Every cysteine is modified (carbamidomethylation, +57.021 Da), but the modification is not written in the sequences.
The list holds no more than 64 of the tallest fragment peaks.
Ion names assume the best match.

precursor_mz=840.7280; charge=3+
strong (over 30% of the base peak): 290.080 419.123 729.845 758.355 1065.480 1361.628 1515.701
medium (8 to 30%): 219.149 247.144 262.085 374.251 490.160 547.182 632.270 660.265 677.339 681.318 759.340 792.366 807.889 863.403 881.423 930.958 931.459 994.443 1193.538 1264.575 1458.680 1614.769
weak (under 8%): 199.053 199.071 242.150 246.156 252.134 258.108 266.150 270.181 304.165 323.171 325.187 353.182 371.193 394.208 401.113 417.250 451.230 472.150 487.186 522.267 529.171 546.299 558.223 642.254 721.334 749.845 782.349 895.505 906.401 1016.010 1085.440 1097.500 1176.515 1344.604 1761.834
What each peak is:
246.156: y2
374.251: y3
546.299: y5
677.339: y6
792.366: y7
863.403: y8
994.443: y9
1065.480: y10
1193.538: y11
1264.575: y12
1361.628: y13
681.318: y13^2
1458.680: y14
729.845: y14^2
1515.701: y15
758.355: y15^2
1614.769: y16
807.889: y16^2
1761.834: y17
881.423: y17^2
930.958: y18^2
1016.010: y20^2
290.080: b2
419.123: b3
490.160: b4
547.182: b5
660.265: b6
759.340: b7
906.401: b8
1176.515: y11-NH3
1344.604: y13-NH3
721.334: y14-NH3^2
749.845: y15-NH3^2
401.113: b3-H2O
472.150: b4-H2O
529.171: b5-H2O
642.254: b6-H2O
262.085: a2
632.270: a6
219.149: int VF-CO
242.150: int AGI
247.144: int VF
252.134: int GPP
258.108: int EAG
266.150: int PPA
270.181: int GIV
304.165: int FVG
323.171: int GPPA
371.193: int EAGI
394.208: int PPAQ
417.250: int GIVF
931.459: y18^2+i
ID: CEEAGIVFVGPPAQAMADMGDKAR (0.99)
Modifications: only the fixed ones
Theoretical neutral mass: 2519.1607 Da
Taxon: Chaetomium thermophilum
Precursor neutral mass: 2519.162 Da
Order not shown by the fragments: C1-E2, G20-D21, A23-R24

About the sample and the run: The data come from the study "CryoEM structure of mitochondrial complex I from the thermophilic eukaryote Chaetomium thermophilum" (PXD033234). Organism: Thermochaetoides thermophila. Sample details: material: purified mitochondrial complex I. The protease here was trypsin. Run on Orbitrap Fusion Lumos, fragmented with HCD.